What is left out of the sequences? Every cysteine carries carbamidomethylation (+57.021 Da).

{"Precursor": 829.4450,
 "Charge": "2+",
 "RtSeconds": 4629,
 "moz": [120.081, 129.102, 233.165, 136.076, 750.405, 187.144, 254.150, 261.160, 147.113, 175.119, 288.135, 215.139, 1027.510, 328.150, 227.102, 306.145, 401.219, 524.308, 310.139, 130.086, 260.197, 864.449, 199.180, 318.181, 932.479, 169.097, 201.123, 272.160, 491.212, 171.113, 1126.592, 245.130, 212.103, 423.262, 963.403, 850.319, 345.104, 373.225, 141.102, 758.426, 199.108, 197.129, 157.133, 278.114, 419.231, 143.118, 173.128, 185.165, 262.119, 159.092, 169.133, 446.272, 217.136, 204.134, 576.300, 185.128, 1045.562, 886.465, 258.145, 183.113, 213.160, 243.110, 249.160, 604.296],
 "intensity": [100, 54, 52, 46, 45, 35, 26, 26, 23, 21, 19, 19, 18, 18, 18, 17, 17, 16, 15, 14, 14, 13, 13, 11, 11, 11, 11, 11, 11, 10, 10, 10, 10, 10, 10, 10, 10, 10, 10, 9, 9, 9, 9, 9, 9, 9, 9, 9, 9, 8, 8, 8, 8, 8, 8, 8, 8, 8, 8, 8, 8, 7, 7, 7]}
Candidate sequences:
1. IFGTLVYNPETYLK | 0.99
Theoretical neutral mass: 1656.8763 Da
Share of listed intensity explained: 71%
Bonds covered: 10 of 13
Organism: Treponema denticola
Measured neutral mass: 1656.875 Da
Residues the ladder does not order: I1-F2, L5-V6, P9-E10
Peak labels:
imm F	120.081
y1-H2O	129.102
a2	233.165
imm Y	136.076
y6	750.405
TL-CO internal	187.144
GTL-H2O internal	254.150
b2	261.160
y1	147.113
FGT-H2O internal	288.135
TL internal	215.139
y8	1027.510
PET internal	328.150
PE internal	227.102
FGT internal	306.145
b4-H2O	401.219
y4	524.308
PET-H2O internal	310.139
y1-NH3	130.086
y2	260.197
y7	864.449
b3	318.181
GTL internal	272.160
PETY internal	491.212
NP internal	212.103
y3	423.262
PE-CO internal	199.108
TL-H2O internal	197.129
YN internal	278.114
b4	419.231
LV-CO internal	185.165
LV internal	213.160
PETYL internal	604.296

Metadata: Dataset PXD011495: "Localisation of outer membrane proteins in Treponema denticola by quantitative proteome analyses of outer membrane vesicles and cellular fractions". This sample is of Treponema denticola ATCC 35405 origin. Sample details: strain: ATCC 35405. Digested with trypsin. Recorded on Q Exactive.